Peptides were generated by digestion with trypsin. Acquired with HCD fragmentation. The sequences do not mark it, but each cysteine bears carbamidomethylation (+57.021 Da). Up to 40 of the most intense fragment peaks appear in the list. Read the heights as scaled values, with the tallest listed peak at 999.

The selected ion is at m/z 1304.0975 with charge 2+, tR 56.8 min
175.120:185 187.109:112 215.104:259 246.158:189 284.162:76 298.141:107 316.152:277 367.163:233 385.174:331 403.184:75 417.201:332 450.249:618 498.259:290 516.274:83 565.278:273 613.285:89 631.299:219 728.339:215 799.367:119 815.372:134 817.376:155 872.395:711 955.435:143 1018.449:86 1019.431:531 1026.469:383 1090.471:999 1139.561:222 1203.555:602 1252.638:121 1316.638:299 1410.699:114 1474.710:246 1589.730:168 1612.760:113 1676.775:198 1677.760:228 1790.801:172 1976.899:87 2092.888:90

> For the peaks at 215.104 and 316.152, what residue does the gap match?
The gap comes to 101.048. The residue that fits is threonine (T), residue mass 101.048.

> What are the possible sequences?
DVTSLDWNSDGTLLAM(+15.99)GSYDGFAR
Est. probability: 99%

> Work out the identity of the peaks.
175.120 = y1, 246.158 = y2, 450.249 = y4, 565.278 = y5, 728.339 = y6, 815.372 = y7, 872.395 = y8, 1019.431 = y9, 1090.471 = y10, 1203.555 = y11, 1316.638 = y12, 1474.710 = y14, 1589.730 = y15, 1676.775 = y16, 1790.801 = y17, 1976.899 = y18, 215.104 = b2, 316.152 = b3, 403.184 = b4, 516.274 = b5, 631.299 = b6, 817.376 = b7, 1018.449 = b9, 955.435 = y9-CH4SO, 1026.469 = y10-CH4SO, 1139.561 = y11-CH4SO, 1252.638 = y12-CH4SO, 298.141 = b3-H2O, 385.174 = b4-H2O, 498.259 = b5-H2O, 613.285 = b6-H2O, 799.367 = b7-H2O, 187.109 = a2, 417.201 = int. TSLD

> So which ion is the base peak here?
m/z 1090.471 corresponds to y10, i.e. the last 10 residues (AMGSYDGFAR), charge 1+.

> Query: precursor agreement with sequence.
The m/z should be 1304.0870 in theory, so the error is +8.0 ppm.

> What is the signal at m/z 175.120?
Peak m/z 175.120 -> y1: the last residue (R), charge 1+.

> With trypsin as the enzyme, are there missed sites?
No, none.